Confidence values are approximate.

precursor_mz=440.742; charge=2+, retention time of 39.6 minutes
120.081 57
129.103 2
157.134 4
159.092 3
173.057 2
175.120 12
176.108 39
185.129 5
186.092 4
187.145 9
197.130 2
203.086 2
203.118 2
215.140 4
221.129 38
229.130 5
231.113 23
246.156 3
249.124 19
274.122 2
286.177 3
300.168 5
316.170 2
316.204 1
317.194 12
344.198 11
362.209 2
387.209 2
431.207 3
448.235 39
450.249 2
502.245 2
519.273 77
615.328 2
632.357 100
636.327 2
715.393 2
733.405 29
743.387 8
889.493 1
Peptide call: FTLAMAAR (99%)
Mods: none
Monoisotopic mass: 879.4637 Da
Cleavages seen: 7 of 7
Protein match: Olfactomedin-like protein 3 (OLFML3, Q9NRN5)
Protein positions: 189-196
Order taken from the database: none
Peak labels:
120.081 57 F immonium
129.103 2 none
157.134 4 internal LA-CO
159.092 3 none
173.057 2 none
175.120 12 y1+
176.108 39 none
185.129 5 internal LA
186.092 4 none
187.145 9 internal TL-CO
197.130 2 internal TL-H2O
203.086 2 internal AM
203.118 2 none
215.140 4 internal TL
221.129 38 a2+
229.130 5 y2-NH3+
231.113 23 b2-H2O+
246.156 3 y2+
249.124 19 b2+
274.122 2 internal AMA
286.177 3 internal TLA
300.168 5 y3-NH3+
316.170 2 internal LAM
316.204 1 none
317.194 12 y3+
344.198 11 b3-H2O+
362.209 2 b3+
387.209 2 internal LAMA
431.207 3 y4-NH3+
448.235 39 y4+
450.249 2 none
502.245 2 y5-NH3+
519.273 77 y5+
615.328 2 y6-NH3+
632.357 100 y6+
636.327 2 none
715.393 2 y7-H2O+
733.405 29 y7+
743.387 8 none
889.493 1 none

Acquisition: Species sampled: Homo sapiens. Fragmentation was carried out by HCD.